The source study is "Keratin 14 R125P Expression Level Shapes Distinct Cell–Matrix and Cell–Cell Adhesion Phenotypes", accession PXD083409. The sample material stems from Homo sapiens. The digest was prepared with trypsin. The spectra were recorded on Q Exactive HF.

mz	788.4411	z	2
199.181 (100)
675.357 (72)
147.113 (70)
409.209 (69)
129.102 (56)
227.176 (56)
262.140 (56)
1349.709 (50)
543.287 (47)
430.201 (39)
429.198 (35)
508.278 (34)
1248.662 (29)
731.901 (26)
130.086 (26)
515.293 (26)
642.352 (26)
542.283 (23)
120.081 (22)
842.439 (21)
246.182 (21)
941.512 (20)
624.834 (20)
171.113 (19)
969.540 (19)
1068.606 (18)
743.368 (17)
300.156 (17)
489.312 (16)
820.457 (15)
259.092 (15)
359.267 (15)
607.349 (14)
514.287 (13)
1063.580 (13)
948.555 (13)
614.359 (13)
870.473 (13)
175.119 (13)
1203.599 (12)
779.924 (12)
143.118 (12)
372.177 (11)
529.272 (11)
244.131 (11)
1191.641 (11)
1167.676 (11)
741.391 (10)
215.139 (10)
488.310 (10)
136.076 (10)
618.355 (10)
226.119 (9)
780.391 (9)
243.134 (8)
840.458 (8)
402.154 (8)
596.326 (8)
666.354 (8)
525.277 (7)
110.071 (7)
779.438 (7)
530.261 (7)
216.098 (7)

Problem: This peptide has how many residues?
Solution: It has 15 residues.

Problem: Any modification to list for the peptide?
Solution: No.

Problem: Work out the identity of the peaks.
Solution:
120.081	immonium F
129.102	y1-H2O
130.086	y1-NH3
147.113	y1
199.181	a2
215.139	internal-LT
216.098	internal-TGG
227.176	b2
244.131	y2-H2O
262.140	y2
409.209	y3
508.278	y4
596.326	y11^2+
607.349	y5
624.834	y12^2+
666.354	y13-H2O^2+
675.357	y13^2+
731.901	y14^2+
779.438	p-H2O^2+
779.924	p-NH3^2+
820.457	y7
870.473	b9
948.555	y8
969.540	b10
1063.580	y9
1068.606	b11
1167.676	b12
1191.641	y11
1248.662	y12
1349.709	y13

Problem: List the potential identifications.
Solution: ILTGGADKNVVVFDK (prob. 0.99)

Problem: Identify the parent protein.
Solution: Pre-mRNA-processing factor 19 (PRPF19, Q9UMS4), residues 237 to 251.